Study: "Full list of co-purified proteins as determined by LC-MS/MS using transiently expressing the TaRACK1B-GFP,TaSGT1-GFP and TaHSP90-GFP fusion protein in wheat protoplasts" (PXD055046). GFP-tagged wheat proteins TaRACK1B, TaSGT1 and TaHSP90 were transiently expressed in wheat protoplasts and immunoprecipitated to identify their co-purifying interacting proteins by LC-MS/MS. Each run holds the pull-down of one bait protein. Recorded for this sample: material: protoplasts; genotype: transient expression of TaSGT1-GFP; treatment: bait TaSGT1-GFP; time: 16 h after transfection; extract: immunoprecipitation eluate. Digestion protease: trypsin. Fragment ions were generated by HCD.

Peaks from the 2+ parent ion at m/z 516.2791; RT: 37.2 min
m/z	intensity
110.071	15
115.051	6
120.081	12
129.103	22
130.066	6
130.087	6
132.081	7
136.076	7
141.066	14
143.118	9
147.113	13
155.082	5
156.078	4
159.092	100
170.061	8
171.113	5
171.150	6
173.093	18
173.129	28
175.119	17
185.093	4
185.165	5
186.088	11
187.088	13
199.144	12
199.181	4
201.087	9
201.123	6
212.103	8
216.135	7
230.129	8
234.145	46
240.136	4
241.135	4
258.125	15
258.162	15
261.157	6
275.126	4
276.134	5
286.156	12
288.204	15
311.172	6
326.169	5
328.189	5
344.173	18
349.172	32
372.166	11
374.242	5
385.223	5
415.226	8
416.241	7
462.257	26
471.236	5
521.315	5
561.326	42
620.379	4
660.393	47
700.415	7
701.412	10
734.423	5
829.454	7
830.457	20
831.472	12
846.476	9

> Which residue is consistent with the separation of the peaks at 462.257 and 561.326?
The gap is 99.069, which matches valine (V), residue mass 99.068.

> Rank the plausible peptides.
{"GGAWVVIDSK": "very strong"}

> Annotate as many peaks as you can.
- 147.113: y1
- 234.145: y2
- 349.172: y3
- 462.257: y4
- 561.326: y5
- 660.393: y6
- 846.476: y7
- 115.051: b2
- 186.088: b3
- 372.166: b4
- 471.236: b5
- 129.103: y1-H2O
- 130.087: y1-NH3
- 216.135: y2-H2O
- 829.454: y7-NH3
- 415.226: y7-NH3 2+
- 344.173: a4
- 171.150: internal-VV-CO
- 199.144: internal-VV
- 230.129: internal-AW-CO
- 258.125: internal-AW
- 258.162: internal-WV-CO
- 286.156: internal-WV
- 328.189: internal-VID
- 385.223: internal-WVV
- 159.092: W immonium

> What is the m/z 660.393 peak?
At m/z 660.393: y6, corresponding to the last 6 residues (VVIDSK), charge 1+.

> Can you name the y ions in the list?
y1, y2, y3, y4, y5, y6 and y7.